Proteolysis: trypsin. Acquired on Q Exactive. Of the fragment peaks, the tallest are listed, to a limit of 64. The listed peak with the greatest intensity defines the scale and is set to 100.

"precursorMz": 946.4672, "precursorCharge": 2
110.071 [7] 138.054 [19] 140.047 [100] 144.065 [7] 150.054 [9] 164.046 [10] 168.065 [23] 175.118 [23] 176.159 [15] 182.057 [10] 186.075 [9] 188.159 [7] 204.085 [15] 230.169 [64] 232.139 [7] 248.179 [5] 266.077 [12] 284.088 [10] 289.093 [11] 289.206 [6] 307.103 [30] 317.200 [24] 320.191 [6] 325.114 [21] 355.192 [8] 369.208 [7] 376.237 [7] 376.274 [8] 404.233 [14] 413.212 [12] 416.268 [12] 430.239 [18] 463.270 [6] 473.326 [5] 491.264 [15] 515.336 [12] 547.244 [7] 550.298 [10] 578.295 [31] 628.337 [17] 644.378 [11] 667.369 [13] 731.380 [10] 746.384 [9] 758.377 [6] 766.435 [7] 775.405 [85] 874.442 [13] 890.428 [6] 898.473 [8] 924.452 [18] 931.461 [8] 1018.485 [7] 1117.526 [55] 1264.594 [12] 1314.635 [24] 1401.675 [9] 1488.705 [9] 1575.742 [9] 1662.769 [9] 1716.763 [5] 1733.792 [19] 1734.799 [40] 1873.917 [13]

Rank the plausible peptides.
- (tmt)-SSSSPAQQDFPTPTGR (high, 99%)

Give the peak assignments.
* 775.405 = y7
* 230.169 = tag ion
* 1117.526 = b9
* 578.295 = b4
* 317.200 = b1
* 1314.635 = y12
* 175.118 = y1
* 430.239 = y4
* 628.337 = y6
* 491.264 = b3
* 404.233 = b2
* 874.442 = b7
* 413.212 = y4-17
* 1264.594 = b10
* 550.298 = a4
* 1575.742 = y15
* 746.384 = b6
* 1488.705 = y14
* 1401.675 = y13
* 232.139 = y2
* 376.237 = a2
* 1018.485 = y9
* 289.206 = a1
* 463.270 = a3
* 890.428 = y8
* 758.377 = y7-17

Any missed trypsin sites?
No missed cleavages.

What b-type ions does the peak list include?
b1, b2, b3, b4, b6, b7, b9 and b10.

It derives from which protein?
Rab3 GTPase-activating protein catalytic subunit (NEMVEDRAFT_v1g80293, A7RGH8), residues 891 to 906.

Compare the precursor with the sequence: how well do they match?
The m/z should be 946.4710 in theory, so the error is -4.0 ppm.